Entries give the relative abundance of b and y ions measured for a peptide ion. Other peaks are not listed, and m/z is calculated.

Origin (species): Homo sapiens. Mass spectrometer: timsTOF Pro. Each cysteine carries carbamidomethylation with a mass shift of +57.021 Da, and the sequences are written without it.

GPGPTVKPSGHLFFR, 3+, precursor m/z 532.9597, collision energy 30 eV
MZ 322.187; ab 42.8; assignment y2
MZ 469.256; ab 100.0; assignment y3
MZ 480.756; ab 42.0; assignment y8++
MZ 508.270; ab 42.8; assignment b11++
MZ 509.272; ab 55.5; assignment b6
MZ 544.804; ab 91.6; assignment y9++
MZ 582.340; ab 92.4; assignment y4
MZ 594.338; ab 40.3; assignment y10++
MZ 693.388; ab 16.8; assignment y12++
MZ 719.399; ab 19.3; assignment y5
MZ 721.899; ab 71.4; assignment y13++
MZ 776.420; ab 50.4; assignment y6
MZ 863.452; ab 19.3; assignment y7
MZ 878.473; ab 17.7; assignment b10
MZ 960.505; ab 47.1; assignment y8
MZ 1088.600; ab 20.2; assignment y9
MZ 1288.716; ab 47.1; assignment y11

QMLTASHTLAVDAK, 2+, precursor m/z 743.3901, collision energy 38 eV
MZ 218.150; ab 100.0; assignment y2
MZ 373.190; ab 12.8; assignment b3
MZ 474.238; ab 29.1; assignment b4
MZ 503.282; ab 55.8; assignment y5
MZ 616.366; ab 30.2; assignment y6
MZ 717.414; ab 43.0; assignment y7
MZ 870.414; ab 32.6; assignment b8
MZ 941.505; ab 23.3; assignment y9
MZ 1012.542; ab 54.6; assignment y10
MZ 1268.630; ab 64.0; assignment b12

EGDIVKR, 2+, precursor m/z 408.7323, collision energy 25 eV
MZ 302.098; ab 100.0; assignment b3
MZ 303.214; ab 83.2; assignment y2
MZ 402.282; ab 75.8; assignment y3
MZ 515.366; ab 52.6; assignment y4
MZ 630.393; ab 45.3; assignment y5
MZ 687.415; ab 49.5; assignment y6

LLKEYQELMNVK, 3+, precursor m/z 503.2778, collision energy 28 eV
MZ 246.181; ab 54.5; assignment y2
MZ 360.224; ab 83.6; assignment y3
MZ 484.313; ab 52.7; assignment b4
MZ 491.265; ab 89.1; assignment y4
MZ 604.349; ab 38.2; assignment y5
MZ 641.329; ab 100.0; assignment y10++
MZ 647.376; ab 38.2; assignment b5
MZ 697.871; ab 69.1; assignment y11++
MZ 733.391; ab 21.8; assignment y6
MZ 775.435; ab 20.0; assignment b6
MZ 861.450; ab 18.2; assignment y7
MZ 904.477; ab 49.1; assignment b7
MZ 1024.513; ab 21.8; assignment y8
MZ 1153.556; ab 76.4; assignment y9

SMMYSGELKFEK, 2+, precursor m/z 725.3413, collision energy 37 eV
MZ 219.080; ab 52.5; assignment b2
MZ 276.155; ab 39.0; assignment y2
MZ 350.120; ab 100.0; assignment b3
MZ 423.224; ab 42.4; assignment y3
MZ 513.184; ab 47.5; assignment b4
MZ 551.319; ab 86.4; assignment y4
MZ 600.216; ab 94.9; assignment b5
MZ 664.403; ab 40.7; assignment y5
MZ 793.445; ab 44.1; assignment y6
MZ 850.467; ab 86.4; assignment y7
MZ 899.364; ab 18.6; assignment b8
MZ 937.499; ab 50.8; assignment y8
MZ 1100.562; ab 72.9; assignment y9
MZ 1174.527; ab 54.2; assignment b10
MZ 1231.603; ab 47.5; assignment y10

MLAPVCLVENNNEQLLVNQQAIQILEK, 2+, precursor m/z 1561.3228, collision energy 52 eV
MZ 389.239; ab 64.0; assignment y3
MZ 502.324; ab 100.0; assignment y4
MZ 512.290; ab 28.0; assignment b5
MZ 630.382; ab 37.3; assignment y5
MZ 672.321; ab 14.7; assignment b6
MZ 743.466; ab 45.3; assignment y6
MZ 884.473; ab 32.0; assignment b8
MZ 942.562; ab 13.3; assignment y8
MZ 1070.620; ab 16.0; assignment y9
MZ 1127.559; ab 41.3; assignment b10
MZ 1184.663; ab 70.7; assignment y10
MZ 1283.732; ab 13.3; assignment y11
MZ 1396.816; ab 14.7; assignment y12
MZ 1509.900; ab 34.7; assignment y13

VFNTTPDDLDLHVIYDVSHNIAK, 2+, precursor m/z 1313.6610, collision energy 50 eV
MZ 445.277; ab 75.0; assignment y4
MZ 563.282; ab 93.8; assignment b5
MZ 669.368; ab 15.6; assignment y6
MZ 1046.526; ab 100.0; assignment y9
MZ 1467.711; ab 45.3; assignment b13

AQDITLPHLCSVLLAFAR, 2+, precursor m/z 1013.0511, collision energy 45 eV
MZ 200.103; ab 68.2; assignment b2
MZ 315.130; ab 85.1; assignment b3
MZ 393.224; ab 53.3; assignment y3
MZ 428.214; ab 50.5; assignment b4
MZ 464.262; ab 43.9; assignment y4
MZ 529.262; ab 43.0; assignment b5
MZ 577.346; ab 100.0; assignment y5
MZ 642.346; ab 42.1; assignment b6
MZ 690.430; ab 42.1; assignment y6
MZ 739.398; ab 37.4; assignment b7
MZ 789.498; ab 40.2; assignment y7
MZ 876.457; ab 10.3; assignment b8
MZ 876.530; ab 43.9; assignment y8
MZ 989.541; ab 24.3; assignment b9
MZ 1036.561; ab 56.1; assignment y9
MZ 1149.572; ab 37.4; assignment b10
MZ 1149.645; ab 21.5; assignment y10
MZ 1236.604; ab 11.2; assignment b11
MZ 1383.757; ab 21.5; assignment y12

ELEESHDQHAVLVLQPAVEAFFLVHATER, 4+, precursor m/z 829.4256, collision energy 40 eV
MZ 243.134; ab 26.8; assignment b2
MZ 307.156; ab 34.0; assignment y5++
MZ 372.177; ab 18.2; assignment b3
MZ 405.209; ab 34.9; assignment y3
MZ 476.246; ab 30.2; assignment y4
MZ 486.767; ab 14.4; assignment y8++
MZ 501.219; ab 15.3; assignment b4
MZ 553.231; ab 100.0; assignment b9++
MZ 560.301; ab 33.0; assignment y9++
MZ 588.251; ab 9.6; assignment b5
MZ 588.749; ab 79.4; assignment b10++
MZ 595.819; ab 15.3; assignment y10++
MZ 613.305; ab 40.7; assignment y5
MZ 638.284; ab 41.6; assignment b11++
MZ 660.341; ab 25.8; assignment y11++
MZ 694.826; ab 34.4; assignment b12++
MZ 709.875; ab 22.5; assignment y12++
MZ 712.374; ab 47.9; assignment y6
MZ 725.310; ab 4.8; assignment b6
MZ 744.360; ab 29.7; assignment b13++
MZ 745.394; ab 5.3; assignment y13++
MZ 793.920; ab 59.8; assignment y14++
MZ 800.902; ab 18.2; assignment b14++
MZ 825.458; ab 22.5; assignment y7
MZ 840.337; ab 6.7; assignment b7
MZ 857.949; ab 23.4; assignment y15++
MZ 864.931; ab 22.5; assignment b15++
MZ 913.458; ab 17.2; assignment b16++
MZ 914.491; ab 35.9; assignment y16++
MZ 964.025; ab 14.4; assignment y17++
MZ 968.396; ab 21.5; assignment b8
MZ 972.526; ab 14.4; assignment y8
MZ 998.510; ab 15.3; assignment b18++
MZ 1070.102; ab 19.1; assignment y19++
MZ 1098.550; ab 13.9; assignment b20++
MZ 1119.595; ab 23.9; assignment y9
MZ 1172.084; ab 4.8; assignment b21++
MZ 1176.492; ab 10.0; assignment b10
MZ 1190.632; ab 11.5; assignment y10
MZ 1275.560; ab 6.2; assignment b11
MZ 1319.674; ab 13.4; assignment y11
MZ 1600.797; ab 12.0; assignment b14

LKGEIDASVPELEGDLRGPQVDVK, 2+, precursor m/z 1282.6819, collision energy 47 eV
MZ 656.361; ab 55.6; assignment b6
MZ 685.388; ab 86.1; assignment y6
MZ 814.430; ab 100.0; assignment b8
MZ 913.499; ab 30.6; assignment b9
MZ 1011.595; ab 33.3; assignment y9